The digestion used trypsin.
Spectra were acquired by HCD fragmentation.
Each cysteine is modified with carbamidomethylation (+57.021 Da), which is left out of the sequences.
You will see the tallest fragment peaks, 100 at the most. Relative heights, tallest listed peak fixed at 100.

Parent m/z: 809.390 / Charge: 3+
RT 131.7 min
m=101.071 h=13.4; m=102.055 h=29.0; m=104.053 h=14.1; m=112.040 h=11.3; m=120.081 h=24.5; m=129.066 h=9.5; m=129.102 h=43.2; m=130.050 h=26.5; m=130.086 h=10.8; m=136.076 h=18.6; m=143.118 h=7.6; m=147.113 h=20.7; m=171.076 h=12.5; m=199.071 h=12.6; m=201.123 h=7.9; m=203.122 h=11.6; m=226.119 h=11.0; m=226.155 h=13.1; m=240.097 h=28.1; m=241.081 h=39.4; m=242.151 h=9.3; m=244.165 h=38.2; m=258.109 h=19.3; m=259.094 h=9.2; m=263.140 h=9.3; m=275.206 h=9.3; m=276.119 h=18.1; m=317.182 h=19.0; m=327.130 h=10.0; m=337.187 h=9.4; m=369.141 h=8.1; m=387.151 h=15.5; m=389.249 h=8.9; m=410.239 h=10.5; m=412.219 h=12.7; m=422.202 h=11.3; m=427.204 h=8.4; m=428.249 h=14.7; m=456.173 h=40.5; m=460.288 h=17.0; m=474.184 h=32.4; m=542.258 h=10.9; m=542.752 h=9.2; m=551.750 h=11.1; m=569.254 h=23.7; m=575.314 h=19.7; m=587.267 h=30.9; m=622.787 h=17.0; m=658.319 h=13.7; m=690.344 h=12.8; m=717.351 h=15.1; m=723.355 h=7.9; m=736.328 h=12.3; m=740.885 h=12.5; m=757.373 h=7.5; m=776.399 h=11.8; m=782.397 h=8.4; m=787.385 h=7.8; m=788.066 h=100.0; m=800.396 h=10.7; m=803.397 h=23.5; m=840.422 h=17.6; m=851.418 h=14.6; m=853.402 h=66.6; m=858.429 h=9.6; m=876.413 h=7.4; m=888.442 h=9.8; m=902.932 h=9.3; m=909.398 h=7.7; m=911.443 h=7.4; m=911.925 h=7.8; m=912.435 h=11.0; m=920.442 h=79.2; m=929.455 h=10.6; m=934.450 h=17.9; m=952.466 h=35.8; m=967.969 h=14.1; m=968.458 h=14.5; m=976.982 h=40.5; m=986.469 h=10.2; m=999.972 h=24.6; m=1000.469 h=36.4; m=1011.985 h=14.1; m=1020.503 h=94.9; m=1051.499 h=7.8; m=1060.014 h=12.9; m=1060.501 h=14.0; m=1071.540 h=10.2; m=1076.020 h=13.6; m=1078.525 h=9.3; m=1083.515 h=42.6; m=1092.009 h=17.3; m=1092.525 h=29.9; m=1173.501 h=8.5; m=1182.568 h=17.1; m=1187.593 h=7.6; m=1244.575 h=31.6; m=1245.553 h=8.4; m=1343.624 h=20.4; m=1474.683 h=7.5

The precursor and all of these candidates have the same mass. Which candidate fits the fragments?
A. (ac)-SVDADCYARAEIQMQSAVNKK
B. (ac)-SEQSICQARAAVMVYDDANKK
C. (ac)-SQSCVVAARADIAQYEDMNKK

(B)
Matched b and y ions: 4 for A, 29 for B and 5 for C.

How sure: strong
Assigned peaks: 101.071 = immonium Q | 102.055 = a1 | 104.053 = immonium M | 129.102 = y1-18 | 130.050 = b1 | 130.086 = y1-17 | 136.076 = immonium Y | 147.113 = y1 | 201.123 = internal SI | 240.097 = internal EQ-18 | 241.081 = b2-18 | 242.151 = internal AAV | 258.109 = internal EQ | 259.094 = b2 | 263.140 = internal VY | 275.206 = y2 | 369.141 = b3-18 | 387.151 = b3 | 389.249 = y3 | 427.204 = y7^2 | 456.173 = b4-18 | 460.288 = y4 | 474.184 = b4 | 542.258 = y9^2 | 542.752 = b9-18^2 | 551.750 = b9^2 | 569.254 = b5-18 | 575.314 = y5 | 587.267 = b5 | 622.787 = b11^2 | 690.344 = y6 | 723.355 = y19^3 | 740.885 = y13^2 | 776.399 = y14^2 | 787.385 = b14^2 | 840.422 = y15^2 | 853.402 = y7 | 911.443 = y16-18^2 | 911.925 = y16-17^2 | 912.435 = y16-17^2 isotope | 920.442 = y16^2 | 934.450 = y8-18 | 952.466 = y8 | 967.969 = y17-18^2 | 968.458 = y17-17^2 | 976.982 = y17^2 | 1011.985 = y18-17^2 | 1020.503 = y18^2 | 1076.020 = y19-17^2 | 1083.515 = y9 | 1182.568 = y10 | 1244.575 = b11 | 1343.624 = b12 | 1474.683 = b13